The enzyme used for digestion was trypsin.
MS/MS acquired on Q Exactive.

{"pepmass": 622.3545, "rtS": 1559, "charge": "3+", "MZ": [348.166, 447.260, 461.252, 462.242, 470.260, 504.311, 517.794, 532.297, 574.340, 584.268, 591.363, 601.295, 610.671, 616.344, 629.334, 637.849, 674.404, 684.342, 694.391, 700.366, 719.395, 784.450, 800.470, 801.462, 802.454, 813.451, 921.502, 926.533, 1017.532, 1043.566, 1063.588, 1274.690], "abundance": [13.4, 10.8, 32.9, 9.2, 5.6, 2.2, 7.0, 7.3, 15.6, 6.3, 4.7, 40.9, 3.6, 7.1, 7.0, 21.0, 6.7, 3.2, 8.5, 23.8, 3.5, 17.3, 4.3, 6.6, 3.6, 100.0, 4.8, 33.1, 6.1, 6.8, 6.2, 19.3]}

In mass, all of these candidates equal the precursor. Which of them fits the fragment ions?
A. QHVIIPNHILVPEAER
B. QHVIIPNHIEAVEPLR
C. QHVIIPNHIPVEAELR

QHVIIPNHILVPEAER, option A. Match counts for b and y ions: 13 for A, 11 for B and 11 for C.

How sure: 0.99
Ion assignments: b3-NH3 = 348.166, b4-NH3 = 461.252, b8^2 = 470.260, b9-H2O^2 = 517.794, y9^2 = 532.297, b5-NH3 = 574.340, y5-NH3 = 584.268, b5 = 591.363, y5 = 601.295, precursor-H2O^3 = 616.344, y11-NH3^2 = 629.334, y11^2 = 637.849, PNHILV internal = 674.404, y12^2 = 694.391, y6 = 700.366, b7-H2O = 784.450, y14^2 = 800.470, b7 = 802.454, y7 = 813.451, b8-H2O = 921.502, y8 = 926.533, y9 = 1063.588, y11 = 1274.690